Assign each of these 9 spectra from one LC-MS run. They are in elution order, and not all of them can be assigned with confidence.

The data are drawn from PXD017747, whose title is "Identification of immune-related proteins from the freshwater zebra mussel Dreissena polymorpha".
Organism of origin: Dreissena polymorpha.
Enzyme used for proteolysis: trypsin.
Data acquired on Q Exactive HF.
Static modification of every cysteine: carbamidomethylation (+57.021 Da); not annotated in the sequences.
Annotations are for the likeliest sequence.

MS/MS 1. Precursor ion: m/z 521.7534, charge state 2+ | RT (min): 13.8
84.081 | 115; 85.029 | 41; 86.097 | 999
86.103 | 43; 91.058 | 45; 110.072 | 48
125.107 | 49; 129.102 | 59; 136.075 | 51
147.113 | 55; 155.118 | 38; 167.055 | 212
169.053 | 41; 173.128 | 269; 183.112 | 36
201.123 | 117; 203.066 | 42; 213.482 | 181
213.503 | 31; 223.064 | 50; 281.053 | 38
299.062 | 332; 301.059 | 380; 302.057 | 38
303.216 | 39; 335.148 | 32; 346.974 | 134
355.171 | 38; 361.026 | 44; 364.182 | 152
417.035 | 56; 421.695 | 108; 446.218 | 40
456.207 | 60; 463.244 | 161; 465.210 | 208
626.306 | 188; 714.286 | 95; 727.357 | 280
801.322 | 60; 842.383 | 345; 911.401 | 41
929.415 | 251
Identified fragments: immonium K-NH3 (84.081), immonium L/I (86.097), y1-H2O (129.102), immonium Y (136.075), y1 (147.113), a2 (173.128), b2-H2O (183.112), b2 (201.123), internal-SD (203.066), y2 (303.216), y5^2 (364.182), y6^2 (421.695), y3-NH3 (446.218), y7-H2O^2 (456.207), y3 (463.244), y7^2 (465.210), y4 (626.306), y5 (727.357), y6 (842.383), y7-H2O (911.401), y7 (929.415)
Assignment: LSDTYCRK - very high
Calculated monoisotopic mass: 1041.4913 Da
Precursor mass error: +0.9 ppm
Explained intensity: 64%
Organism: Dreissena polymorpha

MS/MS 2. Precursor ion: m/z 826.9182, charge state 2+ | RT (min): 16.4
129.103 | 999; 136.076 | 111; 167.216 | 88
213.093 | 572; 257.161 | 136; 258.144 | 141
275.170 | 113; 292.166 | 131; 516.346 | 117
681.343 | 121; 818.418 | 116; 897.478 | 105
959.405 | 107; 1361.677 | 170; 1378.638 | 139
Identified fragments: y1-H2O (129.103), immonium Y (136.076), y2-H2O (257.161), y2-NH3 (258.144), y2 (275.170), b2 (292.166), y4 (516.346), y11^2 (681.343), parent-NH3^2 (818.418), y7 (897.478), y11 (1361.677), b11 (1378.638)
Assignment: YKAEYTHEDLKQK - high
Calculated monoisotopic mass: 1651.8206 Da
Precursor mass error: +0.8 ppm
Explained intensity: 76%
Organism: Dreissena polymorpha

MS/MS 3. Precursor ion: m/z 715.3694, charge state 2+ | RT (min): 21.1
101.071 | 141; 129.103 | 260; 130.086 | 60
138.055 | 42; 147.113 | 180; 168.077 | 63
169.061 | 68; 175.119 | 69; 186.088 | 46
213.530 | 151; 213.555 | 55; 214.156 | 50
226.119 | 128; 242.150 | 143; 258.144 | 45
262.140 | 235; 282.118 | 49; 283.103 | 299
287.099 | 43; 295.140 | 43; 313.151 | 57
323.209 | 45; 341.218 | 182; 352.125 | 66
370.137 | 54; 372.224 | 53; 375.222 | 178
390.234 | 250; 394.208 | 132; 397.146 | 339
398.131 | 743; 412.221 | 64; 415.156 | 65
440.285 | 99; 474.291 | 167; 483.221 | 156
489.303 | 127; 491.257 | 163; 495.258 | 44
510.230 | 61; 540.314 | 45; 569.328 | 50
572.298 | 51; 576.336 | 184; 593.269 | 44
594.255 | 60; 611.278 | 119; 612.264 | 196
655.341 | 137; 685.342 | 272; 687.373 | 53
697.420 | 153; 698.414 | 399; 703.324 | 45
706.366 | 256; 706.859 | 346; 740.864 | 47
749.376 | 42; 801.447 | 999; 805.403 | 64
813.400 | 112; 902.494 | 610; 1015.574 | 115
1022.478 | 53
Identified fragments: a1 (101.071), y1-H2O (129.103), y1-NH3 (130.086), y1 (147.113), b2-H2O (168.077), b2-NH3 (169.061), b2 (186.088), internal-PQ (226.119), y2 (262.140), b3-H2O (282.118), b3-NH3 (283.103), internal-GND (287.099), internal-PQS-H2O (295.140), internal-PQS (313.151), y3-H2O (372.224), y3 (390.234), b4-H2O (397.146), b4-NH3 (398.131), internal-PQSV (412.221), b4 (415.156), y4 (489.303), b5-H2O (510.230), internal-PQSVK (540.314), y5 (576.336), b6-H2O (611.278), b6-NH3 (612.264), internal-PQSVKD (655.341), y6-NH3 (687.373), parent-H2O^2 (706.366), parent-NH3^2 (706.859), y7 (801.447), y8 (902.494), y9 (1015.574)
Assignment: QGNDITPQSVKDK - very high
Calculated monoisotopic mass: 1428.7209 Da
Precursor mass error: +2.4 ppm
Explained intensity: 67%
Organism: Dreissena polymorpha

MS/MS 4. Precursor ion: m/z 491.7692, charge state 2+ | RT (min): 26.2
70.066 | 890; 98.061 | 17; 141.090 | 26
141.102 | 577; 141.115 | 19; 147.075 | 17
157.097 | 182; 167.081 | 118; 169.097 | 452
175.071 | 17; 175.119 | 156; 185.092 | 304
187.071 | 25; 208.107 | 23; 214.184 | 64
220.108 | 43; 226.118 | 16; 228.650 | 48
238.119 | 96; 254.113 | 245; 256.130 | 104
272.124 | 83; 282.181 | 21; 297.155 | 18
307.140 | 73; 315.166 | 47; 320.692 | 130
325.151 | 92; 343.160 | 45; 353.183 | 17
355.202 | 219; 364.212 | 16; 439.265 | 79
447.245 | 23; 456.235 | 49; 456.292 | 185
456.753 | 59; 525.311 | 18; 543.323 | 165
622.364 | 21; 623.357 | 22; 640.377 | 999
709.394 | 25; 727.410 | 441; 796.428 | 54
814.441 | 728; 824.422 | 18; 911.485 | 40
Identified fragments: immonium P (70.066), a2 (141.102), internal-SS-CO (147.075), internal-PS-CO (157.097), internal-PS-H2O (167.081), b2 (169.097), internal-SS (175.071), y1 (175.119), internal-PS (185.092), b3-H2O (238.119), internal-PSS-H2O (254.113), b3 (256.130), internal-PSS (272.124), internal-PAL (282.181), a4 (315.166), y6^2 (320.692), b4-H2O (325.151), b4 (343.160), internal-PSPA (353.183), y7-H2O^2 (355.202), y7^2 (364.212), y4-NH3 (439.265), y9-H2O^2 (447.245), y4 (456.292), y5-H2O (525.311), y5 (543.323), y6-H2O (622.364), y6-NH3 (623.357), y6 (640.377), y7-H2O (709.394), y7 (727.410), y8-H2O (796.428), y8 (814.441), y9 (911.485)
Assignment: APSSPSPALR - very high
Calculated monoisotopic mass: 981.5243 Da
Precursor mass error: -0.5 ppm
Explained intensity: 93%
Organism: Dreissena polymorpha

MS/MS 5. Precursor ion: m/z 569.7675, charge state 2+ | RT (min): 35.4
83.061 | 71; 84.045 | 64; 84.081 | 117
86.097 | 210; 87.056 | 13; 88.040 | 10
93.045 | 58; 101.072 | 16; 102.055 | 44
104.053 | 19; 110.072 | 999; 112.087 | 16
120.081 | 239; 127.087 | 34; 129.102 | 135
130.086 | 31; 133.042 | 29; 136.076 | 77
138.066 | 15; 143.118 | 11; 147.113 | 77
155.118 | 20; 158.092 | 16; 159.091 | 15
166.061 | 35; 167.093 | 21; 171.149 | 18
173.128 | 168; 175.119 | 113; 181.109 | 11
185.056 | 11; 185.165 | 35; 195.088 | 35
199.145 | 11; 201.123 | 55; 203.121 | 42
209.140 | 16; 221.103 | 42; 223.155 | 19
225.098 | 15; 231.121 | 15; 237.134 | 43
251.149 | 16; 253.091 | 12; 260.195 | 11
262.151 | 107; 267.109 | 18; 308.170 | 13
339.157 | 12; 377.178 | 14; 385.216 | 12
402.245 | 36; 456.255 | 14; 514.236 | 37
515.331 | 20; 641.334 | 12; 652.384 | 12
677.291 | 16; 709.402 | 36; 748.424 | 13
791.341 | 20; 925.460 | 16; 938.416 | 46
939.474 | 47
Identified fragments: immonium L/I (86.097), immonium N (87.056), immonium D (88.040), immonium H (110.072), immonium R-NH3 (112.087), immonium F (120.081), immonium Y (136.076), y1-NH3 (158.092), a2 (173.128), y1 (175.119), b2 (201.123), internal-HD-CO (225.098), internal-HD (253.091), y2 (262.151), y5^2 (339.157), y3 (377.178), y4 (514.236), y6 (791.341), y7 (938.416)
Assignment: SLFNYHDSR - very high
Calculated monoisotopic mass: 1137.5203 Da
Precursor mass error: +0.1 ppm
Explained intensity: 61%
Organism: Dreissena polymorpha

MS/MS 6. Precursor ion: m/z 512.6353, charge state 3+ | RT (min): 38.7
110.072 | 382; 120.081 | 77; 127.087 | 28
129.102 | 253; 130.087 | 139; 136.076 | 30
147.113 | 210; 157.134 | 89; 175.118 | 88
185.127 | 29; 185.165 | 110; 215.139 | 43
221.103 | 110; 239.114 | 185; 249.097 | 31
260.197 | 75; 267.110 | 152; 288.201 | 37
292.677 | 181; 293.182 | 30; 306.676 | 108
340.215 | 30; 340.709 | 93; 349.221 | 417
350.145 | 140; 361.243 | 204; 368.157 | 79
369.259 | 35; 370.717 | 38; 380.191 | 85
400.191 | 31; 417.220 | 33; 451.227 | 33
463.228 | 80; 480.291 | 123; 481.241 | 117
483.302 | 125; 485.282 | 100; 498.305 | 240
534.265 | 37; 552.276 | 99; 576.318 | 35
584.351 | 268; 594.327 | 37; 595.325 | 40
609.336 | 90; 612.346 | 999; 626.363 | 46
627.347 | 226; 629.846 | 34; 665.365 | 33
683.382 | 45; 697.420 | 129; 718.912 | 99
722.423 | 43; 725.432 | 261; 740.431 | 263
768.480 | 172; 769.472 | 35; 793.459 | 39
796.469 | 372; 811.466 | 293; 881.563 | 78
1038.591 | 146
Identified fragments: immonium H (110.072), y1-H2O (129.102), y1-NH3 (130.087), y1 (147.113), internal-LA-CO (157.134), internal-LA (185.127), a2 (185.165), internal-TL (215.139), internal-HT-H2O (221.103), internal-HT (239.114), internal-EH-H2O (249.097), y2 (260.197), internal-EH (267.110), b5^2 (306.676), internal-EHT-H2O (350.145), y3 (361.243), internal-EHT (368.157), b3 (369.259), y6^2 (370.717), internal-LEH (380.191), internal-RNE (400.191), internal-ALEH (451.227), y4-H2O (480.291), internal-LEHT (481.241), b4 (483.302), y4 (498.305), a5 (584.351), b5-H2O (594.327), b5-NH3 (595.325), y5-H2O (609.336), b5 (612.346), y5 (627.347), b11-H2O^2 (629.846), y12^2 (718.912), y6-H2O (722.423), b6 (725.432), y6 (740.431), y7-H2O (793.459), b7 (796.469), y7 (811.466), b9 (1038.591)
Assignment: VIRNELALEHTLK - moderate / VLRNELALEHTLK - very low

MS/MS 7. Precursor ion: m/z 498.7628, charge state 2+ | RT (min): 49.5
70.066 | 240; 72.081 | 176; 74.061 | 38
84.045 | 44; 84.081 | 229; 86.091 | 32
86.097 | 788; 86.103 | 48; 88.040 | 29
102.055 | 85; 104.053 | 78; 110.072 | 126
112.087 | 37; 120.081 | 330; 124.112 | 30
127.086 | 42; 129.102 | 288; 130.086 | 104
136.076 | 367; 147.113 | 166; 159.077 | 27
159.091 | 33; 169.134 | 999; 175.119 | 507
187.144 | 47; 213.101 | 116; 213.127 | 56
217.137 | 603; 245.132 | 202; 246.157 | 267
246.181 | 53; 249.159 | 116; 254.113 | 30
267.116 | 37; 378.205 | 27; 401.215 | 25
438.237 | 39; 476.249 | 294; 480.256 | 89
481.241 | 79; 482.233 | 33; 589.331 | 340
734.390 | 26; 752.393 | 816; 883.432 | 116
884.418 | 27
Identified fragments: immonium T (74.061), immonium E-H2O (84.045), immonium L/I (86.097), immonium E (102.055), immonium M (104.053), immonium R-NH3 (112.087), immonium Y (136.076), y1 (175.119), a2 (217.137), b2 (245.132), y2 (246.157), internal-YLT (378.205), y4 (476.249), y5 (589.331), y6-H2O (734.390), y6 (752.393), y7 (883.432)
Assignment: LMYLTEAR - very high
Calculated monoisotopic mass: 995.5110 Da
Precursor mass error: +0.0 ppm
Explained intensity: 56%

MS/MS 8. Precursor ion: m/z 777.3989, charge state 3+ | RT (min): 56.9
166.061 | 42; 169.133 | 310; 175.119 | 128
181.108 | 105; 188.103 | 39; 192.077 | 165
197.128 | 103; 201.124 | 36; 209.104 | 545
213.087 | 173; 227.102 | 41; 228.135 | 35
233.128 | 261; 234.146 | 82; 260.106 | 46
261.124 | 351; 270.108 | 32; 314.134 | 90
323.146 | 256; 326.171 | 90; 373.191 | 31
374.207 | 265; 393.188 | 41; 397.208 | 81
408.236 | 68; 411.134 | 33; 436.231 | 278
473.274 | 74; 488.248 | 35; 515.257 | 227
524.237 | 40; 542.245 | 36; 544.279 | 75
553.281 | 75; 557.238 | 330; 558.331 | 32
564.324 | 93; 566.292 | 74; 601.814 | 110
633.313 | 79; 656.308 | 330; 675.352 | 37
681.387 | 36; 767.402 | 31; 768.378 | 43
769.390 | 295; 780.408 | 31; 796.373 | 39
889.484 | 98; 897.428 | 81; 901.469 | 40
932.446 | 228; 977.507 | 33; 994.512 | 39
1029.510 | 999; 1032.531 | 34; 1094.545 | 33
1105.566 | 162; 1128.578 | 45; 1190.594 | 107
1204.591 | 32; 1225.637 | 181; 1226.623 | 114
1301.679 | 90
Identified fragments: internal-PV-CO (169.133), a2 (181.108), internal-PV (197.128), internal-IS (201.124), b2 (209.104), internal-PD (213.087), internal-EP (227.102), internal-NL (228.135), internal-PY-CO (233.128), y2 (234.146), internal-VC (260.106), internal-PY (261.124), internal-SEP (314.134), b3 (323.146), internal-PDI (326.171), internal-IVC (373.191), internal-PYI (374.207), y3 (397.208), a4 (408.236), internal-CYS (411.134), b4 (436.231), internal-VPYI (473.274), y8^2 (515.257), internal-PDISE (542.245), b10-H2O^2 (544.279), b10^2 (553.281), y4 (557.238), b5 (564.324), b11^2 (601.814), y5 (656.308), y6 (769.390), internal-PYIVCY (796.373), b8 (889.484), y7 (932.446), y8 (1029.510), b10 (1105.566), y9 (1128.578), y10 (1225.637), b12 (1301.679)
Assignment: AHNLKPDISEPVPYIVCYSK - very high
Calculated monoisotopic mass: 2329.1777 Da
Precursor mass error: -1.2 ppm
Explained intensity: 83%
Organism: Dreissena polymorpha

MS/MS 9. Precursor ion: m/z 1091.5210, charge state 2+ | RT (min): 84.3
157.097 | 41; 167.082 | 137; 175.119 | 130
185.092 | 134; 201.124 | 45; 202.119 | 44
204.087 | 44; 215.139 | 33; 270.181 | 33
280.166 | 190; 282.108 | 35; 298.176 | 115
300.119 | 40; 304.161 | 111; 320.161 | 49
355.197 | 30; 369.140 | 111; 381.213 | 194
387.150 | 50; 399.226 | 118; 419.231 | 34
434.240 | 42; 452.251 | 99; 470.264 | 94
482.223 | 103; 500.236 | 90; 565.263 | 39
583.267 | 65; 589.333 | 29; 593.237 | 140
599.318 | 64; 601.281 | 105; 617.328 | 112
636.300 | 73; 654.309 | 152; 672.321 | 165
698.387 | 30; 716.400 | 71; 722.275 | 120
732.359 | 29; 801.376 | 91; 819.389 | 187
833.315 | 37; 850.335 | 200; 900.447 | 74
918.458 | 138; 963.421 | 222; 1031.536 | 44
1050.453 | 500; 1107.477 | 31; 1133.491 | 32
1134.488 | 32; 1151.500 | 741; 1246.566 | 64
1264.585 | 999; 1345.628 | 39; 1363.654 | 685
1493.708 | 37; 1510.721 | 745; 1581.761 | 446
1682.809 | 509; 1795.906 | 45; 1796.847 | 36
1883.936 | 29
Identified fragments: internal-PS-CO (157.097), internal-PS-H2O (167.082), y1 (175.119), internal-PS (185.092), internal-SL (201.124), internal-LT (215.139), internal-PSL-H2O (280.166), b3-H2O (282.108), internal-PSL (298.176), b3 (300.119), y2 (304.161), internal-TAF (320.161), b4-H2O (369.140), b4 (387.150), internal-PSLT (399.226), internal-TAFV (419.231), internal-PSLTA (470.264), b5-H2O (482.223), b5 (500.236), b6-H2O (583.267), y4 (593.237), b6 (601.281), internal-PSLTAF (617.328), b7-H2O (654.309), b7 (672.321), y5 (722.275), b8-H2O (801.376), b8 (819.389), y6-NH3 (833.315), y6 (850.335), b9-H2O (900.447), b9 (918.458), y7 (963.421), b10 (1031.536), y8 (1050.453), y9-H2O (1133.491), y9-H2O isotope (1134.488), y9 (1151.500), y10-H2O (1246.566), y10 (1264.585), y11 (1363.654), y12-NH3 (1493.708), y12 (1510.721), y13 (1581.761), y14 (1682.809), y15 (1795.906)
Assignment: SDPSLTAFVLTSLQECEER - very high
Calculated monoisotopic mass: 2181.0260 Da
Precursor mass error: +0.7 ppm
Explained intensity: 90%
Organism: Dreissena polymorpha